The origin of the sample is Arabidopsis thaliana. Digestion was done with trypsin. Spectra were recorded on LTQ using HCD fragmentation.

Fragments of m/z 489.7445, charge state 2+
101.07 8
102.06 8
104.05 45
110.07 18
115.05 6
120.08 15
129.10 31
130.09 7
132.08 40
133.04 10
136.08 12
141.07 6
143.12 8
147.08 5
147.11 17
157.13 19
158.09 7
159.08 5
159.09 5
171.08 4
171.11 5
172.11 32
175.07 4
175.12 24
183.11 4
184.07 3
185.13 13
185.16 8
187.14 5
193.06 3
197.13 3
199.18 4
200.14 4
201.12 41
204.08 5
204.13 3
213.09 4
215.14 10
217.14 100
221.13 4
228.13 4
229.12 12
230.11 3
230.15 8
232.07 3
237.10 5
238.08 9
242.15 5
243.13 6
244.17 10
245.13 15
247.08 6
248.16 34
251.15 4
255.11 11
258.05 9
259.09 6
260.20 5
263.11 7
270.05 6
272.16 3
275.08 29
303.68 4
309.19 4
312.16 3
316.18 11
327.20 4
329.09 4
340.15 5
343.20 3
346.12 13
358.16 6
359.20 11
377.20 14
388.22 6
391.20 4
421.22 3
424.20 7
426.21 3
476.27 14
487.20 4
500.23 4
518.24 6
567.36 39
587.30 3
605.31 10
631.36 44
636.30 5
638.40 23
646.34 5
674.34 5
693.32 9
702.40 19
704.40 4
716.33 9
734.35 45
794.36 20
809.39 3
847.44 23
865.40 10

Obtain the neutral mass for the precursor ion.
Neutral mass: 977.474 Da; formula: (m/z − 1.00728) × 2.

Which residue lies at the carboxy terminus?
Lysine, written K.

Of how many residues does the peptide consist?
It has 8 residues.

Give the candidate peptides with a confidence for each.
{"MLEEVETK": "confident, 99%"}

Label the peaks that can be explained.
217.14 [a(2)]; 734.35 [y(6)]; 104.05 [immonium M]; 248.16 [y(2)]; 129.10 [y(1)-H2O]; 847.44 [y(7)]; 147.11 [y(1)]; 245.13 [b(2)]; 476.27 [y(4)]; 377.20 [y(3)]; 359.20 [y(3)-H2O]; 605.31 [y(5)]; 102.06 [immonium E]; 230.15 [y(2)-H2O]; 130.09 [y(1)-NH3]; 358.16 [internal EEV]; 340.15 [internal EEV-H2O]; 487.20 [internal EEVE]; 587.30 [y(5)-H2O]
Apparently also in the isolation window: NC[Carbamidomethyl]APIM[Oxidation]VR [z=2] - 175.12 [y(1)]; 275.08 [b(2)]; 346.12 [b(3)]; 421.22 [y(3)]; 631.36 [y(5)]; 702.40 [y(6)]